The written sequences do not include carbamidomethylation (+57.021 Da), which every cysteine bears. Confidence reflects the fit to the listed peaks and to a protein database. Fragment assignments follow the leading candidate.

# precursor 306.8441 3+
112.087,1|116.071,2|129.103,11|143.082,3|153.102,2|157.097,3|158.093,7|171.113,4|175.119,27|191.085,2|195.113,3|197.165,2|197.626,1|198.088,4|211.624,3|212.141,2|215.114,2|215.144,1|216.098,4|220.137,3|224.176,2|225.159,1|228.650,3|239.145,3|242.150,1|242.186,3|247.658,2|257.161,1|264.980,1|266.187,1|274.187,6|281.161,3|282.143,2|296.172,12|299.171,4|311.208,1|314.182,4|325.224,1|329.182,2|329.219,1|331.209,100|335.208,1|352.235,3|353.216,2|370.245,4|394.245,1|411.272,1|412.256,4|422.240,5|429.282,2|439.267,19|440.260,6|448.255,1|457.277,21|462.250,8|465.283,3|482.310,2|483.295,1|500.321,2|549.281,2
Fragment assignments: {"175.119": "y1 +R", "274.187": "y2 +V", "331.209": "y3 +G", "462.250": "y4 +M", "549.281": "y5 +S", "242.186": "b2 +KI", "370.245": "b3 +Q", "457.277": "b4 +S", "158.093": "y1-17", "257.161": "y2-17", "314.182": "y3-17", "224.176": "b2-18", "225.159": "b2-17", "352.235": "b3-18", "353.216": "b3-17", "439.267": "b4-18", "220.137": "b4-18^2+", "429.282": "a4", "129.103": "int GV-28", "157.097": "int GV", "198.088": "int QS-18", "216.098": "int QS", "242.150": "int IQ", "329.182": "int IQS", "112.087": "R-17 immonium"}
Assignment: KIQSMGVR
Match probability: 99%
Mods: none | Precursor error: -1.3 ppm | Intensity explained: 73% | Cleavages seen: 6 of 7 | Protein's organism: Homo sapiens | Neutral mass: 917.510 Da

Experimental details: Taxon: Homo sapiens. Enzyme: trypsin. The data were collected using HCD fragmentation.